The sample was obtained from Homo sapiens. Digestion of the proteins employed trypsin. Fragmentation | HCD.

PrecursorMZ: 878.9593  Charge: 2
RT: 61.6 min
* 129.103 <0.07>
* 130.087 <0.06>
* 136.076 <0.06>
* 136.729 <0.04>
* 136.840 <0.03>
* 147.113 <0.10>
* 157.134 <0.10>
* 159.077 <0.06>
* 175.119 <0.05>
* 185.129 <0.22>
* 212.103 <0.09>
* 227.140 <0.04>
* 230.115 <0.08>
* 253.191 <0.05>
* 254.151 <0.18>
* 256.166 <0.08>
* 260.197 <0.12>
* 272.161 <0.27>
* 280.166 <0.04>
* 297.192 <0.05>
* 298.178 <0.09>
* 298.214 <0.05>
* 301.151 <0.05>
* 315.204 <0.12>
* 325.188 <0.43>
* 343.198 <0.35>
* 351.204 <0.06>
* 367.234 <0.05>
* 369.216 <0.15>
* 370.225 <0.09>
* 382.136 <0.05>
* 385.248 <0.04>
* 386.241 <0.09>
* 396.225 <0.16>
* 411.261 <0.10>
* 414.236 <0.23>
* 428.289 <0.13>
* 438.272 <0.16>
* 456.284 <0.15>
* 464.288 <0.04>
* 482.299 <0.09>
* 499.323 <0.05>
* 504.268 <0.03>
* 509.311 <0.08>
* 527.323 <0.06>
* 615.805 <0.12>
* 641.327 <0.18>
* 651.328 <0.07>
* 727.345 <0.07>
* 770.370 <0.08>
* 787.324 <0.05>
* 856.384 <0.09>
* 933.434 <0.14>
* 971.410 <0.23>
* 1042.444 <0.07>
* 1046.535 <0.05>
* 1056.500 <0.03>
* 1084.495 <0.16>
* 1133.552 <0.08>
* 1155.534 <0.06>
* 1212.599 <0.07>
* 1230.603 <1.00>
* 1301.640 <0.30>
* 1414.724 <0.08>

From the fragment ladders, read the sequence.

The precursor sits at m/z 878.9593 with charge 2+, so the neutral mass is 1755.904 Da.

y ladder, starting at 19.018 for water plus a proton, read from the C-terminus:
y1 147.113: +128.095 = K
y2 260.197: +113.084 = L/I
y4 504.268: +244.071 = a gap that fits D + E, or M(+15.99) + P (order open)
y5 641.327: +137.059 = H
y6 770.370: +129.043 = E
y7 933.434: +163.064 = Y
y9 1133.552: +200.118 = a gap that fits L/I + S, or T + V (order open)
y10 1230.603: +97.051 = P
y11 1301.640: +71.037 = A
y12 1414.724: +113.084 = L/I
Remaining mass between the last y ion and MH+: 342.19 = a gap that fits R + W (order open)

b series read N-terminus first; origin at a proton (1.007):
b2 185.129: +184.122 = a gap that fits A + L/I (order open)
b3 272.161: +87.032 = S
b4 343.198: +71.037 = A
b5 456.284: +113.086 = L/I
b6 527.323: +71.039 = A

From these steps alone: <gap 184.122>SALAP<gap 200.118>YEH<gap 244.071>LK. Any L could be I.

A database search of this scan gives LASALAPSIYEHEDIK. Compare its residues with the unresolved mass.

LA weighs 184.121, for the gap of 184.122.
SI weighs 200.116, for the gap of 200.118.
ED weighs 244.070, for the gap of 244.071.
Calculated mass 1755.904 Da; observed 1755.904 Da.

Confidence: very high
Fragment ions: {"147.113": "y1", "260.197": "y2", "504.268": "y4", "641.327": "y5", "770.370": "y6", "933.434": "y7", "1133.552": "y9", "1230.603": "y10", "615.805": "y10^2", "1301.640": "y11", "651.328": "y11^2", "1414.724": "y12", "185.129": "b2", "272.161": "b3", "343.198": "b4", "456.284": "b5", "527.323": "b6", "129.103": "y1-H2O", "130.087": "y1-NH3", "1212.599": "y10-H2O", "254.151": "b3-H2O", "325.188": "b4-H2O", "438.272": "b5-H2O", "509.311": "b6-H2O", "157.134": "a2", "315.204": "a4", "428.289": "a5", "499.323": "a6", "159.077": "internal-AS", "212.103": "internal-ASA-H2O", "230.115": "internal-ASA", "256.166": "internal-ALA", "280.166": "internal-PSI-H2O", "298.178": "internal-PSI", "369.216": "internal-LAPS", "382.136": "internal-HED", "727.345": "internal-PSIYEH", "136.076": "immonium Y"}